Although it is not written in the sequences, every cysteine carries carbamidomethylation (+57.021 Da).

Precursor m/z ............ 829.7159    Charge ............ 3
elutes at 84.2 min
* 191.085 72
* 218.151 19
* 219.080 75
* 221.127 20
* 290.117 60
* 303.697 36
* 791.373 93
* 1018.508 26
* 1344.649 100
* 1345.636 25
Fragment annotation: 191.09 [a2+], 218.15 [y2+], 219.08 [b2+], 290.12 [b3+], 791.37 [y7+], 1018.51 [y9+], 1344.65 [y12+]
Possible sequences:
1) SMAYSLTFQNPNDNLTDEEVAK | 90%
Modified residues: none | Elemental formula: C106H163N27O40S | Calculated mass: 2486.1271 Da | Precursor error: -0.5 ppm | Matched intensity: 85% | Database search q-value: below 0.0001 | Taxon: Streptococcus mutans | Measured neutral mass: 2486.126 Da | Order not shown by the fragments: S1-M2, Y4-N10, P11-D13, N14-L15, T16-V20, A21-K22

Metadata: The sample under study is from Streptococcus mutans serotype C. The sample: material: cytoplasmic membrane; medium: Terleckyj defined medium; genotype: sfp deletion. Proteolytic enzyme: trypsin. Measured on Q Exactive HF.